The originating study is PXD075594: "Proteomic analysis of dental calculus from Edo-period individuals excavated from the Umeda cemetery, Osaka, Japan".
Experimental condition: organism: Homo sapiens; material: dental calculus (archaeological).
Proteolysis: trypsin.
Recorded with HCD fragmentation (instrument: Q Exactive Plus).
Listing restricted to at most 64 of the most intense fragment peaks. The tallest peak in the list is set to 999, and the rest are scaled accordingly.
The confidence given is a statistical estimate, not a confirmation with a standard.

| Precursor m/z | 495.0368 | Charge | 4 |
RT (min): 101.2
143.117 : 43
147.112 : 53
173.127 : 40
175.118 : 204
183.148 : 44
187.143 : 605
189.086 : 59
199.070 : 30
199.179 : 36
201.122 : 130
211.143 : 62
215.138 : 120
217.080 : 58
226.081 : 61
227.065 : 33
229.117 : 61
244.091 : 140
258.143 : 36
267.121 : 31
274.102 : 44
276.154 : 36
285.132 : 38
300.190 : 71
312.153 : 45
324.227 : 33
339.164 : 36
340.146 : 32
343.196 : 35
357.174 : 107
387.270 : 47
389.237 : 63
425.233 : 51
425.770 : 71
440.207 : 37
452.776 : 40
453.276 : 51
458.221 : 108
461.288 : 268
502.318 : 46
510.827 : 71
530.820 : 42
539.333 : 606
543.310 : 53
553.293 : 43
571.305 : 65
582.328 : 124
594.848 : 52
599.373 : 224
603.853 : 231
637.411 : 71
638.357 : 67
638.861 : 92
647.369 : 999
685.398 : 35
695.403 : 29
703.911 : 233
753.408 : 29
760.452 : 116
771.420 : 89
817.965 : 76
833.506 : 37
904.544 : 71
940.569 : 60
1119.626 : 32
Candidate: TLQDLISEGVAGRHILVR
ID confidence: confident
Close rivals: n/a
Theoretical neutral mass: 1976.1167 Da; Precursor error: +0.7 ppm; Intensity explained: 78%; Cleavages seen: 13 of 17; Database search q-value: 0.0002; Neutral mass: 1976.118 Da
Peak labels:
143.117 : 43 ?
147.112 : 53 ?
173.127 : 40 internal IS-CO
175.118 : 204 y1+
183.148 : 44 ?
187.143 : 605 a2+
189.086 : 59 internal SE-CO
199.070 : 30 internal SE-H2O
199.179 : 36 ?
201.122 : 130 internal IS
211.143 : 62 ?
215.138 : 120 b2+
217.080 : 58 internal SE
226.081 : 61 ?
227.065 : 33 ?
229.117 : 61 internal DL
244.091 : 140 internal QD
258.143 : 36 ?
267.121 : 31 ?
274.102 : 44 internal SEG
276.154 : 36 ?
285.132 : 38 ?
300.190 : 71 ?
312.153 : 45 ?
324.227 : 33 ?
339.164 : 36 ?
340.146 : 32 ?
343.196 : 35 b3+
357.174 : 107 internal LQD
387.270 : 47 y3+
389.237 : 63 ?
425.233 : 51 ?
425.770 : 71 y7++
440.207 : 37 b4-H2O+
452.776 : 40 y8-NH3++
453.276 : 51 ?
458.221 : 108 b4+
461.288 : 268 y8++
502.318 : 46 ?
510.827 : 71 y9++
530.820 : 42 y10-NH3++
539.333 : 606 y10++
543.310 : 53 a5+
553.293 : 43 b5-H2O+
571.305 : 65 b5+
582.328 : 124 ?
594.848 : 52 y11-H2O++
599.373 : 224 ?
603.853 : 231 y11++
637.411 : 71 y5+
638.357 : 67 ?
638.861 : 92 y12-NH3++
647.369 : 999 y12++
685.398 : 35 ?
695.403 : 29 y13-NH3++
703.911 : 233 y13++
753.408 : 29 b7-H2O+
760.452 : 116 y14++
771.420 : 89 b7+
817.965 : 76 y15++
833.506 : 37 y7-NH3+
904.544 : 71 y8-NH3+
940.569 : 60 ?
1119.626 : 32 ?